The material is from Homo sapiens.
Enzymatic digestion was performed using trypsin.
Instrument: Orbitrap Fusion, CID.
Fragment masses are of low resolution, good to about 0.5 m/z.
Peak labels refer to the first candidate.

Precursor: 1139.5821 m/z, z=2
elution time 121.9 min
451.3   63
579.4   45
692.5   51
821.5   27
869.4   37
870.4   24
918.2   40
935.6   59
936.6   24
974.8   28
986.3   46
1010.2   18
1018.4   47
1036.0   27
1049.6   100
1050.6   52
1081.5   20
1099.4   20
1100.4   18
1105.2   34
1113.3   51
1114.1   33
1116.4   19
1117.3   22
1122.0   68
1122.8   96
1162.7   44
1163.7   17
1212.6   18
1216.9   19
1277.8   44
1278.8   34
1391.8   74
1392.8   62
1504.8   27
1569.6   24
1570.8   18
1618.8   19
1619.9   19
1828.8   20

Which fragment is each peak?
mz,ion
1049.6,y6
1391.8,y9
451.3,y1
1392.8,y9 M+1
935.6,y5
1050.6,y6 M+1
692.5,y3
1018.4,y15++
579.4,y2
1162.7,y7
1277.8,y8
918.2,y13++
869.4,b8-H2O
1278.8,y8 M+1
974.8,y14++
821.5,y4
1504.8,y10
936.6,y5 M+1
1569.6,b14-NH3
1099.4,b10-NH3
1618.8,y11
1116.4,b10
1619.9,y11 M+1
1570.8,b14-NH3 M+1
1212.6,b11-NH3
1163.7,y7 M+1

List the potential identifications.
ENSLTDNLNDLNNELQK[TMTpro]
Match confidence: 0.99

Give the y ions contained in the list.
y1, y2, y3, y4, y5, y6, y7, y8, y9, y10, y11, y13, y14 and y15.